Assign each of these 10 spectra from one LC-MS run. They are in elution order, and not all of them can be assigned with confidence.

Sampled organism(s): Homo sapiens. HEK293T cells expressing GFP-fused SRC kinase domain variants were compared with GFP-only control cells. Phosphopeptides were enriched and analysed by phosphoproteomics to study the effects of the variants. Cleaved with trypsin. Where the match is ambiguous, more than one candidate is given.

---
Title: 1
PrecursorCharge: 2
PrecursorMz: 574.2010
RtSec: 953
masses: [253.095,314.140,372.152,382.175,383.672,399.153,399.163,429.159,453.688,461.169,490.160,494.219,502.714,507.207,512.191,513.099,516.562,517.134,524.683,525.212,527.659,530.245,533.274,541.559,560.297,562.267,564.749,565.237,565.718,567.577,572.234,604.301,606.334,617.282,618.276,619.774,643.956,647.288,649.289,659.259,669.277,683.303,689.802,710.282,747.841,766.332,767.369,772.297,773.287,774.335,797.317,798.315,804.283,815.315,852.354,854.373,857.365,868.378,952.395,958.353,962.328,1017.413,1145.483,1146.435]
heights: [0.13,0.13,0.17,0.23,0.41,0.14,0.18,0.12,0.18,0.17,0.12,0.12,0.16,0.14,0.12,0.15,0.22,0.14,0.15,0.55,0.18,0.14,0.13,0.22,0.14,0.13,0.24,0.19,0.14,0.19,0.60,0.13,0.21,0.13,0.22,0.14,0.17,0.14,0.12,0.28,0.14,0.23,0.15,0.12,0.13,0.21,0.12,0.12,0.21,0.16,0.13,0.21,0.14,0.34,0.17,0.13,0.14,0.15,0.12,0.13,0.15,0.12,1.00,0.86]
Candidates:
1) SFS(+79.97)SSAEEHS - 0.45
2) S(+79.97)FSSSAEEHS - 0.35
3) SFSS(+79.97)SAEEHS - 0.10
Too few site-determining ions to place the modification firmly.
Annotation for the first candidate: y(3) = 372.152 | p-H3PO4++ = 525.212 | y(5) = 572.234 | y(6) = 659.259 | y(8)-H3PO4 = 815.315

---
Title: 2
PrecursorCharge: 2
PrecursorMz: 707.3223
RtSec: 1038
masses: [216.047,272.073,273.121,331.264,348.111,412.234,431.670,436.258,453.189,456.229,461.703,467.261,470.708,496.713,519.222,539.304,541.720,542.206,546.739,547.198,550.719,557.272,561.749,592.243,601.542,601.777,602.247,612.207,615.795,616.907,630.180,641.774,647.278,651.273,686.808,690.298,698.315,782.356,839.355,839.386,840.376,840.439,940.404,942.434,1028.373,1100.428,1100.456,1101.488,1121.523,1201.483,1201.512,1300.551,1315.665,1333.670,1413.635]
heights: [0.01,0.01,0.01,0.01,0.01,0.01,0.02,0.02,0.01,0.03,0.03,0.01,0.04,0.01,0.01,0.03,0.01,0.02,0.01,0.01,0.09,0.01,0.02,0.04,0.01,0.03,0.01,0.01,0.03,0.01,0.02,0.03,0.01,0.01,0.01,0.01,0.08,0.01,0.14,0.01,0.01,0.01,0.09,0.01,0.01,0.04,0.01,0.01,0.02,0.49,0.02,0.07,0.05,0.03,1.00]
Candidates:
1) LVTC(+57.02)TGY(+79.97)HQVR - 0.99
Molecular formula: C57H93N18O20PS
Backbone bonds with an ion: 6 of 10
Order not shown by the fragments: G6-Y7, H8-R11
Annotation: b(4)-H2O = 456.229 | y(7)-H2O++ = 461.703 | y(7)++ = 470.708 | y(4) = 539.304 | y(8)-H2O++ = 541.720 | y(8)-NH3++ = 542.206 | y(8)++ = 550.719 | b(5)-H2O = 557.272 | y(9)-H2O++ = 592.243 | y(10)-H2O++ = 641.774 | p-H2O++ = 698.315 | y(6) = 839.355 | y(7) = 940.404 | y(8) = 1100.428 | y(9) = 1201.483 | y(10) = 1300.551 | p = 1413.635

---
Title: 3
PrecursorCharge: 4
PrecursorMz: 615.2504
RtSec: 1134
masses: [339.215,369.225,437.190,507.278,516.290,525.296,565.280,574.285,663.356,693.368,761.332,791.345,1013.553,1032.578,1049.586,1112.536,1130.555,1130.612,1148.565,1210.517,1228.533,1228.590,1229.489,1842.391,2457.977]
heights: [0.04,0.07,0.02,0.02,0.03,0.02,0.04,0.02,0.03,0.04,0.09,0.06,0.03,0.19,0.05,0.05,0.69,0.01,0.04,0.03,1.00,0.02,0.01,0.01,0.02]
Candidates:
1) LKFSDEEDGRDS(+79.97)DEEGAEGHR - 0.45
2) LKFS(+79.97)DEEDGRDSDEEGAEGHR - 0.15
Too few site-determining ions to place the modification firmly.
Annotation for the first candidate: b(5)-NH3 = 574.285 | p++ = 1229.489 | p = 2457.977

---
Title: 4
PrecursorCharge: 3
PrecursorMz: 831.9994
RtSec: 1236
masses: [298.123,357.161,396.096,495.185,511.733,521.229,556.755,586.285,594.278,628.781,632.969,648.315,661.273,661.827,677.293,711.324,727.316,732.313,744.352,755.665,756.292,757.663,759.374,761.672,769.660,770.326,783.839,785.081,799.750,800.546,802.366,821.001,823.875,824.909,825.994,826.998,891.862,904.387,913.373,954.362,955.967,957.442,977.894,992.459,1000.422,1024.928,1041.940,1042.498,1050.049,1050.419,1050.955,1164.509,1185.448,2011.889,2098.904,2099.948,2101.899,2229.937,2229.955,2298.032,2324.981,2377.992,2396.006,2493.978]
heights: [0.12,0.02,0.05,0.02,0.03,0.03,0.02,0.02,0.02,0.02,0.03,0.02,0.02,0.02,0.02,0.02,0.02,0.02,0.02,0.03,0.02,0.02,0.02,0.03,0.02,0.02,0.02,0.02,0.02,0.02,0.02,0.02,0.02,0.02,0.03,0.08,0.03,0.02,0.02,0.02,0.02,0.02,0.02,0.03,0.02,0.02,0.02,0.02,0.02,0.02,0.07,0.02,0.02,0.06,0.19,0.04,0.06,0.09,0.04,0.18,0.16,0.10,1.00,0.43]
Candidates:
1) S(+79.97)PMSTNSSVHTGS(+79.97)DVEQDAEKK - 0.50
Annotation: b(3)-H3PO4 = 298.123 | b(3) = 396.096 | y(11)-H3PO4++ = 594.278 | p-H2O+++ = 825.994 | y(18)-H3PO4++ = 957.442 | y(18) = 2011.889 | y(19) = 2098.904 | y(20) = 2229.937 | p = 2493.978

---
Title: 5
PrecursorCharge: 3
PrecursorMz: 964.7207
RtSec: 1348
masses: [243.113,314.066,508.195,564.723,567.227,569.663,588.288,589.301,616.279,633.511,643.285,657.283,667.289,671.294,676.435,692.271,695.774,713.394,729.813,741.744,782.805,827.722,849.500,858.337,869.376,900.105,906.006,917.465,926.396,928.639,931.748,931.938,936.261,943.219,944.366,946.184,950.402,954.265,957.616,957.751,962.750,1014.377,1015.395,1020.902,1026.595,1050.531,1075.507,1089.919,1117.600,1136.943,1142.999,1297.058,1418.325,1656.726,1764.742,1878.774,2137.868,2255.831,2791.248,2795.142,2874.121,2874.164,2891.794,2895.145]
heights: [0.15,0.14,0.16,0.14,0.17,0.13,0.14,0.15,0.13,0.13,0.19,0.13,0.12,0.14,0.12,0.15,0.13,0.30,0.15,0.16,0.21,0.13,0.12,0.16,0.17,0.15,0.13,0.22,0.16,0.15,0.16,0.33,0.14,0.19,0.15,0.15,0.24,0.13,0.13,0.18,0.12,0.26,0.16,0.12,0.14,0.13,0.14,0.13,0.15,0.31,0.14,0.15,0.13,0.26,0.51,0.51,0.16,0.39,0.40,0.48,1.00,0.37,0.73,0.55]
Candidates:
1) RGPNYTSGY(+79.97)GTNSELSNPSETES(+79.97)ER - 0.25
2) RGPNYTSGY(+79.97)GTNSELSNPSET(+79.97)ESER - 0.25
3) RGPNYTSGY(+79.97)GTNSELSNPS(+79.97)ETESER - 0.05
Too few site-determining ions to place the modification firmly.
Annotation for the first candidate: y(9)++ = 564.723 | b(10)++ = 567.227 | b(5) = 588.288 | b(14)++ = 782.805 | y(8) = 1014.377 | b(16) = 1764.742 | b(17) = 1878.774

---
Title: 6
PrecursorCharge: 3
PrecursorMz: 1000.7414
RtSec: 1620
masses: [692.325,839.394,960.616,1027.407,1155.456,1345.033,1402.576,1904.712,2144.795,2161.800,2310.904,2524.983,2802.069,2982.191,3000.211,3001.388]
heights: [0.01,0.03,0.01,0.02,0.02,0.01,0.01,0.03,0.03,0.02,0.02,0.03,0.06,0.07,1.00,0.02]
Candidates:
1) VVDYSQFQESDDADEDY(+79.97)GRDSGPPTK - 0.50
Annotation: b(6) = 692.325 | b(7) = 839.394 | y(17) = 1904.712 | y(19)-NH3 = 2144.795 | y(24) = 2802.069 | p = 3000.211

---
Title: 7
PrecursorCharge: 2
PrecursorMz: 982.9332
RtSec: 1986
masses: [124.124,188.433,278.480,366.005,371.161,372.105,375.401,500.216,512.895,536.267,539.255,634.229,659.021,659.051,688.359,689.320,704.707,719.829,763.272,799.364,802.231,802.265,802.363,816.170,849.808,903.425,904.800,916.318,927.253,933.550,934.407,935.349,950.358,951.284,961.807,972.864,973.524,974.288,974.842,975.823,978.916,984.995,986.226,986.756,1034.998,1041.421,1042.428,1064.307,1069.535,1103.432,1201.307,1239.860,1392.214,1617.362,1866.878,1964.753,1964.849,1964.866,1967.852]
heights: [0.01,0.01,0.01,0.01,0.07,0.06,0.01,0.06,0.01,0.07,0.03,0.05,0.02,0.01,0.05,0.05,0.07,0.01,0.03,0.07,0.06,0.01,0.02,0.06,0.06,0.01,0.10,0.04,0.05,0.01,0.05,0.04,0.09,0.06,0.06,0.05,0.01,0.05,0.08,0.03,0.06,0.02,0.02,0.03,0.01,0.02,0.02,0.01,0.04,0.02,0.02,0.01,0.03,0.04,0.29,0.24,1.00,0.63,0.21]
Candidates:
1) APSDTGSLS(+79.97)PPWDQDRR - 0.40
2) APSDTGS(+79.97)LSPPWDQDRR - 0.10
3) APSDT(+79.97)GSLSPPWDQDRR - 0.05
Too few site-determining ions to place the modification firmly.
Annotation for the first candidate: b(4) = 371.161 | y(5) = 689.320 | y(8) = 1069.535 | p = 1964.849

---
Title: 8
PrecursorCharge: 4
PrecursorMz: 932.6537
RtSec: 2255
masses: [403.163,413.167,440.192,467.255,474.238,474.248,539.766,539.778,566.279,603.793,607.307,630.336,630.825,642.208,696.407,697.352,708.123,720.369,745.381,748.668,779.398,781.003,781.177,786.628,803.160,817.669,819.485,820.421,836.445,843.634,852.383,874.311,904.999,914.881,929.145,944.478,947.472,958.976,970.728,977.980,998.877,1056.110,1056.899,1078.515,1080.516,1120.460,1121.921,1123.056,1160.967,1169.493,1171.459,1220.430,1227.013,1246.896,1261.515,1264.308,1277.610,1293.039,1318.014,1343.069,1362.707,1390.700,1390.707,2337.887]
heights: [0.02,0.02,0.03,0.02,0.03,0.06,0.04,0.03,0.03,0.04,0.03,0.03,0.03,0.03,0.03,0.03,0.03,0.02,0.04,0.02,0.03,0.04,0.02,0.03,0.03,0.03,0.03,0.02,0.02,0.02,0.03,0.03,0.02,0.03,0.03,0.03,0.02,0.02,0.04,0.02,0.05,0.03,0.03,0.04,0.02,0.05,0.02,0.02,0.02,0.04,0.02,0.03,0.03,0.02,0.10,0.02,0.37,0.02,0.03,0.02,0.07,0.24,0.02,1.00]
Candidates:
1) M(+15.99)LPHAPGVQMQAIPEDAIPEES(+79.97)GDEDEDDPDKR - 0.60
Annotation: int(PEDA) = 413.167 | b(9)++ = 474.238 | b(10)++ = 539.766 | b(5) = 566.279 | b(11)++ = 603.793 | y(21)+++ = 817.669 | b(9) = 947.472 | y(17)++ = 998.877 | b(10) = 1078.515 | y(20)-H3PO4++ = 1120.460 | y(22)++ = 1261.515 | b(12) = 1277.610 | a(13) = 1362.707 | b(13) = 1390.700 | y(20) = 2337.887

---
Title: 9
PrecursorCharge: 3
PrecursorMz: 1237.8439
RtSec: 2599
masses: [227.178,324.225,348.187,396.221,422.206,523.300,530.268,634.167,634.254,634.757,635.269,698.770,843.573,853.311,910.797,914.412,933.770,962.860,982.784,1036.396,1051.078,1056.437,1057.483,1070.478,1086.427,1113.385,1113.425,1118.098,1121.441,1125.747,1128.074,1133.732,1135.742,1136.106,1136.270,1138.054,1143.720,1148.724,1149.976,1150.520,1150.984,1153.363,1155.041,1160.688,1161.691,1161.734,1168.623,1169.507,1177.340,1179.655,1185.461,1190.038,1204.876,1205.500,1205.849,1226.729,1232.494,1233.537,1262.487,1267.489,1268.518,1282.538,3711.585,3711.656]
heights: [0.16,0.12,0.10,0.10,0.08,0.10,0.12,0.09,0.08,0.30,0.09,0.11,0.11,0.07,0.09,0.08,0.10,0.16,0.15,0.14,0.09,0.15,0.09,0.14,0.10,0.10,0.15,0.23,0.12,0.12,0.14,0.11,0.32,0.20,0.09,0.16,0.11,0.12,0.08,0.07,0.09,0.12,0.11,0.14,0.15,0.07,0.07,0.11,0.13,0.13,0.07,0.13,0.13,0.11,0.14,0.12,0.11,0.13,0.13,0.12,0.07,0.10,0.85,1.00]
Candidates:
1) LIPLDEEC(+57.02)SMDET(+79.97)PYVETLEPGGSGGS(+79.97)PDGAGGSK - 0.25
2) LIPLDEEC(+57.02)SMDETPY(+79.97)VETLEPGGSGGS(+79.97)PDGAGGSK - 0.20
3) LIPLDEEC(+57.02)SMDETPYVET(+79.97)LEPGGSGGS(+79.97)PDGAGGSK - 0.05
Too few site-determining ions to place the modification firmly.
Annotation for the first candidate: b(3) = 324.225 | y(4) = 348.187 | y(15)++ = 634.254 | y(16)++ = 698.770 | b(9) = 1057.483 | y(13) = 1113.425 | y(15)-H3PO4 = 1169.507 | y(25)++ = 1262.487 | y(15) = 1267.489

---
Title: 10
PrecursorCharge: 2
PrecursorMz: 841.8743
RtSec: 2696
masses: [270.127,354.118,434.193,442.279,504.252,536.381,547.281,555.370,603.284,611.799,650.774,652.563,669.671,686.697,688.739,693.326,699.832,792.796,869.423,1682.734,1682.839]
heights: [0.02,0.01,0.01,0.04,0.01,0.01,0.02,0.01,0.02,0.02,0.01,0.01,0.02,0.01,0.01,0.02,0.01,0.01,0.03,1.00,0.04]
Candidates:
1) (-17.03)-QWYESHY(+79.97)ALPLGR - 0.85
Molecular formula: C76H104N19O23P
Backbone bonds with an ion: 4 of 12
Order not shown by the fragments: Q1-W2, Y3-H6, Y7-A8, P10-R13
Annotation: a(2) = 270.127 | y(4) = 442.279 | y(5) = 555.370 | y(11)++ = 693.326 | y(7) = 869.423 | p = 1682.734